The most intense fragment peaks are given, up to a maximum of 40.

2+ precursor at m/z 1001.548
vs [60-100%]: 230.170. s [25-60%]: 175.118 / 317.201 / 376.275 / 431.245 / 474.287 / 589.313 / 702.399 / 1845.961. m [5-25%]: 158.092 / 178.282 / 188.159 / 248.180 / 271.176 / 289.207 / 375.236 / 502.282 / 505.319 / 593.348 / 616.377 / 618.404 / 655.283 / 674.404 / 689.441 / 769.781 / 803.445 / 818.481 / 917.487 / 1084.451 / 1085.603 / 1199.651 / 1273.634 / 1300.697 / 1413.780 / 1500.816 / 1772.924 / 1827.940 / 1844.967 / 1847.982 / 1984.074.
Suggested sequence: [TMT6plex]-SNASLTNNQNLIQSLR
Estimated probability: 99%
Next best: -
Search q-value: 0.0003; Order not fixed by the main ion series: N8-N10, I12-Q13, S14-L15
Matched peaks:
* 158.092 = y1-NH3
* 175.118 = y1
* 230.170 = whole tag
* 271.176 = y2-NH3
* 289.207 = a1
* 317.201 = b1
* 375.236 = y3
* 431.245 = b2
* 474.287 = a3
* 502.282 = b3
* 589.313 = b4
* 616.377 = y5
* 674.404 = a5
* 702.399 = b5
* 803.445 = b6
* 917.487 = b7
* 1085.603 = y9
* 1199.651 = y10
* 1273.634 = b10
* 1300.697 = y11
* 1413.780 = y12
* 1500.816 = y13

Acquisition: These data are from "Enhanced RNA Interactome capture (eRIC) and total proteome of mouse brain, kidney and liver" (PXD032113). Sample: Mus musculus. Experimental condition: strain: C57BL/6J; genotype: wild type. Digestion: trypsin. Measurements were performed with Orbitrap Fusion Lumos as the instrument.